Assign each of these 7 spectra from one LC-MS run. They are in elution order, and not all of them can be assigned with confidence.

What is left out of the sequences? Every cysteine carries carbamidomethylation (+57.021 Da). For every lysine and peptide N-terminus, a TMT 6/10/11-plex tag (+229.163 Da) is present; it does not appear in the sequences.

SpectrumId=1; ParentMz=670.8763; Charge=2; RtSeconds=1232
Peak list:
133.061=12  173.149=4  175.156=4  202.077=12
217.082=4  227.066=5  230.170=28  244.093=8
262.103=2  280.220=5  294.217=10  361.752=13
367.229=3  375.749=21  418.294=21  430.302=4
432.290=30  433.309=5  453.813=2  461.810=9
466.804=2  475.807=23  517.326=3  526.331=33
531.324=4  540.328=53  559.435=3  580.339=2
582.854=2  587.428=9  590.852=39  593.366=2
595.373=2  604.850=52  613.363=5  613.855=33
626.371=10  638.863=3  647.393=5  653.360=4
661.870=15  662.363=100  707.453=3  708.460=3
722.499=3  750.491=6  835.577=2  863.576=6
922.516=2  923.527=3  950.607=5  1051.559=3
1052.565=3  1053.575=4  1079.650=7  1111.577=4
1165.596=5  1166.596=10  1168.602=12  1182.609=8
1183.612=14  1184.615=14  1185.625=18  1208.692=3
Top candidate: KYLSEEN
Probability: 80%
Other possibilities: none in contention
Peak identities:
| m/z | ion |
|---|---|
| 662.363 | parent-NH3++ |
| 540.328 | b5++ |
| 604.850 | b6++ |
| 230.170 | cleaved tag |
| 475.807 | b4++ |
| 661.870 | parent-H2O++ |
| 133.061 | y1+ |
| 587.428 | b1+ |
| 244.093 | y2-H2O+ |
| 1079.650 | b5+ |
| 863.576 | b3+ |
| 750.491 | b2+ |
| 950.607 | b4+ |
| 531.324 | b5-H2O++ |
| 217.082 | int(SE) |
| 1208.692 | b6+ |
| 559.435 | a1+ |
| 722.499 | a2+ |
| 466.804 | b4-H2O++ |
| 262.103 | y2+ |
| 835.577 | a3+ |

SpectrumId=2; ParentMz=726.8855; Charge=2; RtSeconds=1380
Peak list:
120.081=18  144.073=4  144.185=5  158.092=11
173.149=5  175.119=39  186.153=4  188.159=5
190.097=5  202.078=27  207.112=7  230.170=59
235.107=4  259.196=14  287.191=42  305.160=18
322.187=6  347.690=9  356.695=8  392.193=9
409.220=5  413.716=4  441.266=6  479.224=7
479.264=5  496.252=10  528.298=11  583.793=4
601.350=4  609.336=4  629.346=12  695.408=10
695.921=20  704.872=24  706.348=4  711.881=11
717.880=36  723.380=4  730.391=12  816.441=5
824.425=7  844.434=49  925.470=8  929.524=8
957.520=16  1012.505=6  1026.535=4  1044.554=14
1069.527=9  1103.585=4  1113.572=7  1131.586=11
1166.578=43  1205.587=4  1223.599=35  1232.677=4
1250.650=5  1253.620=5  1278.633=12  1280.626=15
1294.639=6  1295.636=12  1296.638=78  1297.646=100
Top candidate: GPGSTTNISSFR
Probability: 99%
Other possibilities: none in contention
Order not shown by the fragments: none
Peak identities:
| m/z | ion |
|---|---|
| 230.170 | cleaved tag |
| 844.434 | b7+ |
| 1166.578 | y11+ |
| 287.191 | b1+ |
| 175.119 | y1+ |
| 717.880 | parent-H2O++ |
| 305.160 | y2-NH3+ |
| 120.081 | imm F |
| 957.520 | b8+ |
| 259.196 | a1+ |
| 1044.554 | b9+ |
| 730.391 | b6+ |
| 629.346 | b5+ |
| 1131.586 | b10+ |
| 158.092 | y1-NH3+ |
| 528.298 | b4+ |
| 496.252 | y4+ |
| 1069.527 | y10+ |
| 392.193 | y3-NH3+ |
| 925.470 | y8+ |
| 929.524 | a8+ |
| 479.224 | y4-NH3+ |
| 207.112 | int(SF-CO) |
| 824.425 | y7+ |
| 1113.572 | b10-H2O+ |
| 1012.505 | y9+ |
| 441.266 | b3+ |
| 322.187 | y2+ |
| 816.441 | a7+ |
| 409.220 | y3+ |
| 609.336 | y5+ |
| 723.380 | y6+ |
| 583.793 | y11++ |
| 1103.585 | a10+ |
| 1026.535 | b9-H2O+ |
| 601.350 | a5+ |
| 706.348 | y6-NH3+ |
| 235.107 | int(SF) |

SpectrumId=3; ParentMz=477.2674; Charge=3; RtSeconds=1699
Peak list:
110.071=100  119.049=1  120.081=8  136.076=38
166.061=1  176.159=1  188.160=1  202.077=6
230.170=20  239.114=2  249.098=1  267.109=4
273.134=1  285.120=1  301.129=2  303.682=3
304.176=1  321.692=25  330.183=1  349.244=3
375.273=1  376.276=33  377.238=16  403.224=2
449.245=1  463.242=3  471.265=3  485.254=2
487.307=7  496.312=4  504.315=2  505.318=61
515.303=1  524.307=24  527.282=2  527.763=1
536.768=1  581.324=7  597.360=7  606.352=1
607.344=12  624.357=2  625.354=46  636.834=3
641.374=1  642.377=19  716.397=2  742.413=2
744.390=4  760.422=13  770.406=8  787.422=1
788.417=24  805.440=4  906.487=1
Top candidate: FFTYHEK
Probability: 95%
Other possibilities: none in contention
Order not shown by the fragments: none
Peak identities:
| m/z | ion |
|---|---|
| 110.071 | imm H |
| 505.318 | y2+ |
| 625.354 | b3+ |
| 136.076 | imm Y |
| 376.276 | y1+ |
| 321.692 | y3++ |
| 524.307 | b2+ |
| 788.417 | b4+ |
| 230.170 | cleaved tag |
| 642.377 | y3+ |
| 377.238 | b1+ |
| 760.422 | a4+ |
| 607.344 | b3-H2O+ |
| 120.081 | imm F |
| 770.406 | b4-H2O+ |
| 597.360 | a3+ |
| 487.307 | y2-H2O+ |
| 805.440 | y4+ |
| 496.312 | a2+ |
| 267.109 | int(HE) |
| 349.244 | a1+ |
| 463.242 | b5++ |
| 471.265 | parent-H2O+++ |
| 301.129 | int(YH) |
| 239.114 | int(HE-CO) |
| 527.282 | y6++ |
| 403.224 | y4++ |
| 249.098 | int(HE-H2O) |
| 527.763 | b6++ |
| 906.487 | y5+ |
| 273.134 | int(YH-CO) |
| 787.422 | y4-H2O+ |

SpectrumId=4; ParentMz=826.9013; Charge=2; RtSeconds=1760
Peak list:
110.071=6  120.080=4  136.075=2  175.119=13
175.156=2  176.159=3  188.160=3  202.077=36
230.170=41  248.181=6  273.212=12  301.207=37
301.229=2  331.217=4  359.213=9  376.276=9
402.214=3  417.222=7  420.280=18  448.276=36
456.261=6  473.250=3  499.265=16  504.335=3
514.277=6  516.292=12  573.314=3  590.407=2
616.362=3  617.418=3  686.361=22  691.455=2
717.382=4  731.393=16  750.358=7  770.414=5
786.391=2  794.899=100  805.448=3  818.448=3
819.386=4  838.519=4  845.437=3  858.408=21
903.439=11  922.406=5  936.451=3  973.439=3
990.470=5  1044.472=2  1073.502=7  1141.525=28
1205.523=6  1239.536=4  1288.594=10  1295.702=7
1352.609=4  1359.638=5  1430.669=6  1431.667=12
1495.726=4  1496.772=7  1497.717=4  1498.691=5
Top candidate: AFPADGDSM(ox)PPFR
Probability: 90%
Other possibilities: none in contention
Order not shown by the fragments: P3-A4, G6-D7, P10-F12
Peak identities:
| m/z | ion |
|---|---|
| 794.899 | parent-CH4SO++ |
| 230.170 | cleaved tag |
| 301.207 | b1+ |
| 448.276 | b2+ |
| 1141.525 | y11-CH4SO+ |
| 686.361 | y6-CH4SO+ |
| 858.408 | y8-CH4SO+ |
| 420.280 | a2+ |
| 499.265 | y4-NH3+ |
| 731.393 | b5+ |
| 175.119 | y1+ |
| 273.212 | a1+ |
| 516.292 | y4+ |
| 903.439 | b7+ |
| 1288.594 | y12-CH4SO+ |
| 1073.502 | b9-CH4SO+ |
| 750.358 | y6+ |
| 1205.523 | y11+ |
| 922.406 | y8+ |
| 990.470 | b8+ |
| 120.080 | imm F |
| 616.362 | b4+ |
| 402.214 | y3-NH3+ |
| 973.439 | y9-CH4SO+ |
| 1044.472 | y10-CH4SO+ |

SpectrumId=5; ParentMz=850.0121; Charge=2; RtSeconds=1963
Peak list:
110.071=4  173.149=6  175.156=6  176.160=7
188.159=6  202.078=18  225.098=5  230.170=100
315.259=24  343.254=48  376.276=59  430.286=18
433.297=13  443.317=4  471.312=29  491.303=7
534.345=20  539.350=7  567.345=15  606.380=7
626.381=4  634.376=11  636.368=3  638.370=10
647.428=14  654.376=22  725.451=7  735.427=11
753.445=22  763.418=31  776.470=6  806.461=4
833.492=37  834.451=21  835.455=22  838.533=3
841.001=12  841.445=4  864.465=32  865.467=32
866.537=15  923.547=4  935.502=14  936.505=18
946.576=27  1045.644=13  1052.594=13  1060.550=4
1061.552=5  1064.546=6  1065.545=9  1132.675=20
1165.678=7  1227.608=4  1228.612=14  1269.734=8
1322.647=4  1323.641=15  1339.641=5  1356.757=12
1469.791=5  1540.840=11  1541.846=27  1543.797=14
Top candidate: LSHSVIGEITGK
Probability: 99%
Other possibilities: none in contention
Order not shown by the fragments: none
Peak identities:
| m/z | ion |
|---|---|
| 230.170 | cleaved tag |
| 376.276 | y1+ |
| 343.254 | b1+ |
| 833.492 | y6+ |
| 946.576 | y7+ |
| 315.259 | a1+ |
| 753.445 | b5+ |
| 654.376 | b4+ |
| 1132.675 | y9+ |
| 534.345 | y3+ |
| 430.286 | b2+ |
| 567.345 | b3+ |
| 647.428 | y4+ |
| 1045.644 | y8+ |
| 1052.594 | b8+ |
| 433.297 | y2+ |
| 841.001 | parent-H2O++ |
| 1356.757 | y11+ |
| 1269.734 | y10+ |
| 725.451 | a5+ |
| 539.350 | a3+ |
| 1165.678 | b9+ |
| 776.470 | y5+ |
| 225.098 | int(SH) |
| 110.071 | imm H |
| 923.547 | b7+ |
| 626.381 | a4+ |
| 636.368 | b4-H2O+ |

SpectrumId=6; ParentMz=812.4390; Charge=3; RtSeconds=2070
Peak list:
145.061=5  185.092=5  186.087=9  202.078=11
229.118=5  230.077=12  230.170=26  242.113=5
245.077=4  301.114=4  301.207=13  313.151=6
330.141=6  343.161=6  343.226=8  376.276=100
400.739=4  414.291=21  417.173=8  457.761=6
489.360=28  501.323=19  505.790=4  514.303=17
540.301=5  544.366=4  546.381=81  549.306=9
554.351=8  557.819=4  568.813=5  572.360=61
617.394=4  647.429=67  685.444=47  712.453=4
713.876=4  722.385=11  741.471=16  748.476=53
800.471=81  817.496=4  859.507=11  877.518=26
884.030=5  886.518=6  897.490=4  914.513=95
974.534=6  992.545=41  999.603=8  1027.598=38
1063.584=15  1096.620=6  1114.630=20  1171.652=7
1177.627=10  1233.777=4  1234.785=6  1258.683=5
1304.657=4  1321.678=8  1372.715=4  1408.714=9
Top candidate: AISALDNLSGSNADETTGIK
Probability: 99%
Other possibilities: none in contention
Order not shown by the fragments: none
Peak identities:
| m/z | ion |
|---|---|
| 376.276 | y1+ |
| 914.513 | b7+ |
| 546.381 | y3+ |
| 800.471 | b6+ |
| 647.429 | y4+ |
| 572.360 | b4+ |
| 748.476 | y5+ |
| 685.444 | b5+ |
| 992.545 | y7+ |
| 1027.598 | b8+ |
| 489.360 | y2+ |
| 877.518 | y6+ |
| 230.170 | cleaved tag |
| 414.291 | b2+ |
| 1114.630 | b9+ |
| 501.323 | b3+ |
| 1063.584 | y8+ |
| 301.207 | b1+ |
| 230.077 | int(DN) |
| 859.507 | y6-H2O+ |
| 1177.627 | y9+ |
| 1408.714 | y12+ |
| 186.087 | int(NA) |
| 1321.678 | y11+ |
| 999.603 | a8+ |
| 554.351 | b4-H2O+ |
| 1171.652 | b10+ |
| 886.518 | a7+ |
| 1096.620 | b9-H2O+ |
| 343.161 | int(LDN) |
| 974.534 | y7-H2O+ |
| 330.141 | int(GSNA) |
| 145.061 | int(SG) |
| 229.118 | int(LD) |
| 1258.683 | b11+ |
| 1372.715 | b12+ |
| 897.490 | b7-NH3+ |
| 544.366 | a4+ |
| 301.114 | int(NAD) |
| 245.077 | int(DE) |
| 1304.657 | y11-NH3+ |

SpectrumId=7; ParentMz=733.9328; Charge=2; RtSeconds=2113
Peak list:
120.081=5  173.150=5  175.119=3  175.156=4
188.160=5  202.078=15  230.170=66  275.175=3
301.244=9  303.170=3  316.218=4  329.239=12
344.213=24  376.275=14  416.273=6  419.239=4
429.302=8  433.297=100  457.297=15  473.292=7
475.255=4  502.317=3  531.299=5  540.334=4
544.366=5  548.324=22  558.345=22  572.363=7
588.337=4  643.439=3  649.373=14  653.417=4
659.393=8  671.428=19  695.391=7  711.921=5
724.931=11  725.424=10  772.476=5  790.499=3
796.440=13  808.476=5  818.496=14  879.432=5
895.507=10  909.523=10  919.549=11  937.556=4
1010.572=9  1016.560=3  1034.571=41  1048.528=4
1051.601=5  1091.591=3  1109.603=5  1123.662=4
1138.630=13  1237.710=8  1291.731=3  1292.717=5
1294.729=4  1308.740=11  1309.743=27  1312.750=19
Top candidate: VSGVSLFDGK
Probability: 99%
Other possibilities: none in contention
Order not shown by the fragments: none
Peak identities:
| m/z | ion |
|---|---|
| 433.297 | y2+ |
| 230.170 | cleaved tag |
| 1034.571 | b8+ |
| 548.324 | y3+ |
| 376.275 | y1+ |
| 1138.630 | y9+ |
| 329.239 | b1+ |
| 919.549 | b7+ |
| 724.931 | parent-H2O++ |
| 895.507 | y6+ |
| 725.424 | parent-NH3++ |
| 301.244 | a1+ |
| 659.393 | b5+ |
| 473.292 | b3+ |
| 572.363 | b4+ |
| 695.391 | y4+ |
| 416.273 | b2+ |
| 544.366 | a4+ |
| 531.299 | y3-NH3+ |
| 1051.601 | y8+ |
| 772.476 | b6+ |
| 808.476 | y5+ |
| 120.081 | imm F |
| 1016.560 | b8-H2O+ |
| 1091.591 | b9+ |

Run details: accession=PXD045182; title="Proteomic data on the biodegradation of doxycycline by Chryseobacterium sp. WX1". The sample was taken from Chryseobacterium sp. P567. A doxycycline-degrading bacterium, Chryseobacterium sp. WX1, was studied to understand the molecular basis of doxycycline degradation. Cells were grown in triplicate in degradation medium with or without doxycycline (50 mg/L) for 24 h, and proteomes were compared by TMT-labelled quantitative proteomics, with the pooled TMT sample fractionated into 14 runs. Cells lysed in 8 M urea/1% SDS with sonication, BCA quantified, reduced, alkylated, digested; peptides TMT-labelled, pooled, fractionated by high-pH C18 UPLC; fractions analysed on Orbitrap Exploris 480. Conditions of this sample: strain: WX1; material: cells; time: 24 h; medium: doxycycline degradation medium. For digestion, trypsin was used. Mass spectrometer: Orbitrap Exploris 480. Fragmentation method: HCD.